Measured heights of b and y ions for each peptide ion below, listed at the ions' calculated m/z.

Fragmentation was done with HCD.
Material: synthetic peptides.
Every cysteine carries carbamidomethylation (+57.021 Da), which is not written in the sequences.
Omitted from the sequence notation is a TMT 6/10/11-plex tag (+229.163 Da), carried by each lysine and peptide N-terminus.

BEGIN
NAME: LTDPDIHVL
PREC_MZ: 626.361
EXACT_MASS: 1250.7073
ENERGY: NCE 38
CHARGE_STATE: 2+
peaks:
231.170 3.0 (y2) / 343.254 8.0 (b1) / 368.229 13.0 (y3) / 444.302 5.0 (b2) / 481.313 3.0 (y4) /
511.279 16.0 (b7^2+) / 559.329 69.0 (b3) / 560.814 1.0 (b8^2+) / 656.382 1.0 (b4) / 693.393 2.0 (y6) /
771.409 100.0 (b5) / 884.493 59.0 (b6) / 1021.552 1.0 (b7)
END

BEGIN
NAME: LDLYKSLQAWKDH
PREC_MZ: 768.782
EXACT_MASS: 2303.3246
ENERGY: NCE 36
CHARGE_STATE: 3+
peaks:
156.077 54.6 (y1) / 271.104 18.2 (y2) / 343.254 25.5 (b1) / 407.724 3.6 (y4^2+) / 443.243 3.6 (y5^2+) /
458.281 100.0 (b2) / 546.347 27.3 (b5^2+) / 571.365 23.6 (b3) / 589.863 34.5 (b6^2+) / 628.362 23.6 (y3) /
646.405 36.4 (b7^2+) / 710.434 60.0 (b8^2+) / 734.429 20.0 (b4) / 745.953 40.0 (b9^2+) / 785.959 9.1 (y9^2+) /
814.441 25.5 (y4) / 838.992 10.9 (b10^2+) / 867.491 7.3 (y10^2+) / 885.478 29.1 (y5) / 924.033 29.1 (y11^2+) /
981.546 16.4 (y12^2+) / 1013.537 14.6 (y6) / 1091.687 5.5 (b5) / 1126.621 7.3 (y7) / 1178.719 5.5 (b6) /
1213.653 10.9 (y8) / 1419.861 5.5 (b8)
END

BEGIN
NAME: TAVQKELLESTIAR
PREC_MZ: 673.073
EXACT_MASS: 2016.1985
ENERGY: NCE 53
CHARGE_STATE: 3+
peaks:
175.119 100.0 (y1) / 246.156 16.0 (y2) / 331.218 65.0 (b1) / 359.240 11.0 (y3) / 402.255 74.0 (b2) /
460.288 4.0 (y4) / 493.824 20.0 (b5^2+) / 501.323 42.0 (b3) / 547.320 16.0 (y5) / 558.345 40.0 (b6^2+) /
614.887 13.0 (b7^2+) / 629.382 22.0 (b4) / 671.429 3.0 (b8^2+) / 676.362 4.0 (y6) / 735.950 2.0 (b9^2+) /
789.446 4.0 (y7) / 902.531 6.0 (y8) / 1031.573 3.0 (y9)
END